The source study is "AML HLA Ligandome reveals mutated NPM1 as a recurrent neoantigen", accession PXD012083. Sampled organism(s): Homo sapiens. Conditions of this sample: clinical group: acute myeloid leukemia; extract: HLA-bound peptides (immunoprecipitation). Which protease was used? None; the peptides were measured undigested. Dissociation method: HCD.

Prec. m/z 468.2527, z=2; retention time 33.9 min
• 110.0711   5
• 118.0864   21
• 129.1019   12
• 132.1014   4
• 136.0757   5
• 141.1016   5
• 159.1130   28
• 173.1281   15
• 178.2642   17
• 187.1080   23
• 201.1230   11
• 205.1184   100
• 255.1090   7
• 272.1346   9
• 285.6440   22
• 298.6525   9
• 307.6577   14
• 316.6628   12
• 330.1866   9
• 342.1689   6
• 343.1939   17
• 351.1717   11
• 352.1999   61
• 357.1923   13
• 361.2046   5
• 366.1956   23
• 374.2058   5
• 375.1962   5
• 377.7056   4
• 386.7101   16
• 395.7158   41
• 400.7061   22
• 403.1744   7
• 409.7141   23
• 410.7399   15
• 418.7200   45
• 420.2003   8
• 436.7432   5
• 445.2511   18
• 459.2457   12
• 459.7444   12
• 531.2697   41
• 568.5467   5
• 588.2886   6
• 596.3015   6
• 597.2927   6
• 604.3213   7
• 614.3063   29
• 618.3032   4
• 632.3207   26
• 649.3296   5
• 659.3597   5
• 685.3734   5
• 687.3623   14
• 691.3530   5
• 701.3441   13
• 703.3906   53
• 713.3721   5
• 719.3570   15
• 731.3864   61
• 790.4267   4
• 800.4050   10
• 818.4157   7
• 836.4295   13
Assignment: DRMKTVSV
Match confidence: 99%
Elemental formula: C38H70N12O13S
Precursor error: +0.3 ppm
Measured neutral mass: 934.491 Da
Stretches of unproven order: none
Peak assignments: {"y1": 118.0864, "internal TV-CO": 173.1281, "y2-H2O": 187.1080, "internal TV": 201.1230, "y2": 205.1184, "b2-NH3": 255.1090, "b2": 272.1346, "b5-H2O^2": 307.6577, "b5^2": 316.6628, "b6-H2O^2": 357.1923, "b6^2": 366.1956, "b7-H2O^2": 400.7061, "b3": 403.1744, "b7^2": 409.7141, "y7^2": 410.7399, "parent-H2O^2": 459.2457, "parent-NH3^2": 459.7444, "b4": 531.2697, "a5": 604.3213, "b5-H2O": 614.3063, "b5": 632.3207, "a6": 703.3906, "b6-H2O": 713.3721, "b6": 731.3864, "a7": 790.4267, "b7-H2O": 800.4050, "b7": 818.4157}